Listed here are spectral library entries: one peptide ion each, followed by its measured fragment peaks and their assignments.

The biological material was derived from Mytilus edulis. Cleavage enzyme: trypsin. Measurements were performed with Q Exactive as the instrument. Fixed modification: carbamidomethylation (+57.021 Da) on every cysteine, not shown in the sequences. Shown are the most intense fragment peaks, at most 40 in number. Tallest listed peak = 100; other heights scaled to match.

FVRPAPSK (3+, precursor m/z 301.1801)
120.081 <100> (imm(F))
70.066 <56> (imm(P))
86.097 <47>
84.081 <47> (imm(K-NH3))
129.102 <33> (y1-H2O)
136.076 <21>
147.113 <21> (y1)
110.071 <21>
130.086 <20> (y1-NH3)
72.081 <20> (imm(V))
424.266 <15> (int VRPA)
377.732 <14> (y7++)
175.119 <10>
331.197 <10> (y3)
239.150 <8>
388.232 <7>
234.145 <7> (y2)
84.045 <7>
608.349 <6>
219.148 <6> (a2)
325.197 <5> (int RPA)
390.209 <5>
202.126 <5> (b3++)
403.244 <5> (b3)
256.177 <5> (int VR)
166.061 <5>
264.138 <5>
328.197 <4> (y6++)
371.239 <4>
580.355 <4>
185.165 <4>
183.113 <4>
112.087 <4> (imm(R-NH3))
396.271 <4>
141.102 <4>
272.172 <4>
103.054 <4>
102.055 <3>
260.196 <3>
201.123 <3>
P(correct): 99%

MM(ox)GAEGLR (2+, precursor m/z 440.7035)
602.323 <100> (y6)
198.057 <75>
86.096 <58> (imm(L/I))
104.053 <56> (imm(M))
129.102 <52>
136.075 <45>
84.081 <37>
193.096 <36>
175.118 <34> (y1)
70.065 <33>
345.223 <28> (y3)
84.045 <28> (imm(E-H2O))
685.360 <22> (y7-CH4SO)
72.081 <22>
102.055 <22> (imm(E))
215.084 <20> (b2-CH4SO)
200.139 <19>
147.112 <19>
343.183 <19>
120.080 <19>
659.344 <17>
474.265 <17> (y4)
130.086 <16>
218.149 <15>
101.071 <15>
187.089 <12>
545.303 <12> (y5)
531.285 <12>
74.060 <11>
428.284 <11>
288.202 <11> (y2)
642.318 <10>
110.071 <10>
201.122 <10>
158.092 <10> (y1-NH3)
408.705 <10> (parent-CH4SO++)
199.064 <9>
117.036 <9>
749.359 <9> (y7)
87.055 <8>
P(correct): 90%
Competing matches: M(ox)MGAEGLR, probability 10%

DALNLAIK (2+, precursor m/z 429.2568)
86.096 <100> (imm(L/I))
72.081 <65>
159.076 <59> (a2)
587.385 <21>
401.285 <21>
228.133 <20> (int LN)
558.359 <19> (y5)
187.070 <19> (b2)
175.118 <18>
147.112 <18> (y1)
299.170 <17> (int ALN)
70.065 <16>
129.102 <15> (y1-H2O)
671.439 <15> (y6)
84.081 <15> (imm(K-NH3))
346.149 <13>
260.196 <13> (y2)
120.080 <12>
235.118 <12>
110.071 <12>
159.112 <12>
341.217 <11> (int LNL)
331.233 <11> (y3)
141.065 <11>
130.085 <11> (y1-NH3)
598.258 <10>
412.254 <10> (int ALNL)
88.039 <10> (a1)
159.090 <9>
288.201 <8>
500.354 <8>
444.317 <8> (y4)
136.075 <8>
157.132 <7>
271.174 <7>
187.106 <6>
527.220 <6>
227.101 <6>
359.026 <6>
98.984 <5>
P(correct): 98%

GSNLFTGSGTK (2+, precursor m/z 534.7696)
87.055 <100> (imm(N))
86.096 <68> (imm(L/I))
316.168 <49>
200.139 <49>
173.128 <45>
129.102 <44> (y1-H2O)
678.377 <41>
697.349 <40> (y7)
272.171 <36>
315.165 <35> (int SNL)
201.122 <35>
550.282 <33> (y6)
110.071 <29>
84.081 <28> (imm(K-NH3))
175.118 <25>
215.138 <23>
147.112 <21> (y1)
228.134 <19>
136.075 <18>
490.296 <18>
449.235 <17> (y5)
591.342 <15>
120.080 <15> (imm(F))
84.044 <15>
761.411 <14>
197.127 <14>
372.154 <14>
130.086 <14> (y1-NH3)
259.103 <13> (b3)
392.214 <10> (y4)
170.092 <10>
276.165 <10>
810.435 <9> (y8)
305.180 <9> (y3)
389.249 <9>
183.113 <8>
301.185 <8>
102.055 <8>
401.255 <8>
248.160 <8> (y2)
P(correct): 99%